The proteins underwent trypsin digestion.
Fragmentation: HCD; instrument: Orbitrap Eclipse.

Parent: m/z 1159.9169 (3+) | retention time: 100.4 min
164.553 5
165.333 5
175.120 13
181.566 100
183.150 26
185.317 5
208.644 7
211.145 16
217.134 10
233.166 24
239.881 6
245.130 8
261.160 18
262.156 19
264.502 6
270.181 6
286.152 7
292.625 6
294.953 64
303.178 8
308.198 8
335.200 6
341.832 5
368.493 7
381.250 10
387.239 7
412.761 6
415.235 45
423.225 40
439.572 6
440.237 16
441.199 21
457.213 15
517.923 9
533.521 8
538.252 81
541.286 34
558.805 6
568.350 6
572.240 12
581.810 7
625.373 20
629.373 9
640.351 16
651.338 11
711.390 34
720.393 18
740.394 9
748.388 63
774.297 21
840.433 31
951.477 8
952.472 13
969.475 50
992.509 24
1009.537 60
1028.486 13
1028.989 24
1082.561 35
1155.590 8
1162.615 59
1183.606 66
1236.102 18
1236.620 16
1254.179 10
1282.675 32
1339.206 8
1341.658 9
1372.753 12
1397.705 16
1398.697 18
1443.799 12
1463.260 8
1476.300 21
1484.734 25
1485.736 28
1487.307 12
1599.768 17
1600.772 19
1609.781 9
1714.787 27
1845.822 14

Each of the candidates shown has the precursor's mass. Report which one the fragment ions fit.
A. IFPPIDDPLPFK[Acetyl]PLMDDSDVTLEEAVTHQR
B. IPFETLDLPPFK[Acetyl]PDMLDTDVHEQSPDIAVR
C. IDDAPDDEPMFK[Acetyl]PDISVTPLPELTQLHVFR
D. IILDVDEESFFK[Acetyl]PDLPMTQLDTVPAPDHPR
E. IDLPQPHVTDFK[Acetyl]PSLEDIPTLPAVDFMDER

A; IFPPIDDPLPFK[Acetyl]PLMDDSDVTLEEAVTHQR. For the b and y ions, the match counts are 19 for A, 2 for B, 1 for C, 1 for D and 1 for E.

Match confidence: almost certain, 99%
Peak assignments:
175.120 y1
233.166 a2
261.160 b2
286.152 y2-NH3
303.178 y2
308.198 PPI internal
381.250 K[Acetyl]PL internal
415.235 PFK[Acetyl] internal
423.225 PPID internal
440.237 y3
441.199 PIDD internal
457.213 PLMD internal
538.252 PPIDD internal
541.286 y4
568.350 b5
572.240 PLMDD internal
625.373 PLPFK[Acetyl] internal
640.351 y5
651.338 PIDDPL internal
711.390 y6
840.433 y7
969.475 y8
1028.486 y18^2+
1028.989 y18^2+ isotope
1082.561 y9
1183.606 y10
1282.675 y11
1397.705 y12
1398.697 y12 isotope
1484.734 y13
1485.736 y13 isotope
1599.768 y14
1600.772 y28-NH3^2+
1714.787 y15
1845.822 y16